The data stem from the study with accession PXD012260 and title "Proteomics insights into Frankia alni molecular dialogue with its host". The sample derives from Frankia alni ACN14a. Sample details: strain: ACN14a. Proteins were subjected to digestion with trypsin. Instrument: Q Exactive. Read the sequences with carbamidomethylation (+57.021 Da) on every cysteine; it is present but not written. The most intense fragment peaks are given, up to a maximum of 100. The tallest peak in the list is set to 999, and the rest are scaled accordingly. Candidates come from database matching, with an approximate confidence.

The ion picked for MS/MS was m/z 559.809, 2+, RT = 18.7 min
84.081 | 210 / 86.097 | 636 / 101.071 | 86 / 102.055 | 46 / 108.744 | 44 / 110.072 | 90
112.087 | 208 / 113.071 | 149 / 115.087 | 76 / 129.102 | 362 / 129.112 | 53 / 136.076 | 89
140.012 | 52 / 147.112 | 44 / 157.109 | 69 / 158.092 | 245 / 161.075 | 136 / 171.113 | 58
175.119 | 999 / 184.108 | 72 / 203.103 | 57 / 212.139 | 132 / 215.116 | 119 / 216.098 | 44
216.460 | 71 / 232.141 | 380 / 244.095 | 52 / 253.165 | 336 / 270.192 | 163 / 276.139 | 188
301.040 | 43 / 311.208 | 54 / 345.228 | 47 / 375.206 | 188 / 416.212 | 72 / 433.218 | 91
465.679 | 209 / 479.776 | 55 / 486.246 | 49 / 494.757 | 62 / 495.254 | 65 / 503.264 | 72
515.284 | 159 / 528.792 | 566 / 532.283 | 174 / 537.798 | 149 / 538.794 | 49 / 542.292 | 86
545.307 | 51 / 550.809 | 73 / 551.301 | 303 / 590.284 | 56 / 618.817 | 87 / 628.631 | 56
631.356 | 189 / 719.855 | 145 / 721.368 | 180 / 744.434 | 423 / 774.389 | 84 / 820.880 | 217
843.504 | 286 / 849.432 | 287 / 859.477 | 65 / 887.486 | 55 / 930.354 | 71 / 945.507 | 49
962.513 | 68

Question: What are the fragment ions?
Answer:
ion	m/z
imm L/I	86.097
imm Q	101.071
imm R-NH3	112.087
imm R	129.112
y1-H2O	157.109
y1-NH3	158.092
internal IG	171.113
y1	175.119
y2-NH3	215.116
y2	232.141
b2-NH3	253.165
b2	270.192
y3	345.228
y8-H2O²⁺	416.212
y9-NH3²⁺	494.757
y9²⁺	503.264
precursor-H2O²⁺	550.809
precursor-NH3²⁺	551.301
y7	721.368
b7	774.389
y8	849.432
a8	859.477
b8	887.486

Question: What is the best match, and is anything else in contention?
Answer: LRQGTMSIGR
Chance of being right: 0.99
Lower-ranked matches: none found